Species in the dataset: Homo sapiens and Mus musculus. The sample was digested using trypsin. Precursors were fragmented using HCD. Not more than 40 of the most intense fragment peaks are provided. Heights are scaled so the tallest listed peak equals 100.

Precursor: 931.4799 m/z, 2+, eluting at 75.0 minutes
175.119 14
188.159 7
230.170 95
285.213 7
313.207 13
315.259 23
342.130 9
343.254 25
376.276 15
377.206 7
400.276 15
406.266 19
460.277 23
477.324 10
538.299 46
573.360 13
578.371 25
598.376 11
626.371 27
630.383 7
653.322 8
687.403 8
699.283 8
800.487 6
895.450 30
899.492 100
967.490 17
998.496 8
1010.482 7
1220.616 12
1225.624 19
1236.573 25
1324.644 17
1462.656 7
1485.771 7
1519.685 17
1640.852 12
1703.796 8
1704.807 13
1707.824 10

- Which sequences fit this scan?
  (+229.16)-LGPEPEDLEDLYSR
Conf.: 90%

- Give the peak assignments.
  y1: 175.119
y4: 538.299
y5: 653.322
y7: 895.450
y8: 1010.482
y10: 1236.573
y12: 1462.656
y13: 1519.685
b1: 343.254
b2: 400.276
b4: 626.371
b7: 967.490
b10: 1324.644
a1: 315.259
a4: 598.376
PED internal: 342.130
PEDLED internal: 699.283
whole tag: 230.170

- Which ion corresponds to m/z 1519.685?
  For m/z 1519.685, the assignment is y13: the last 13 residues (GPEPEDLEDLYSR), charge 1+.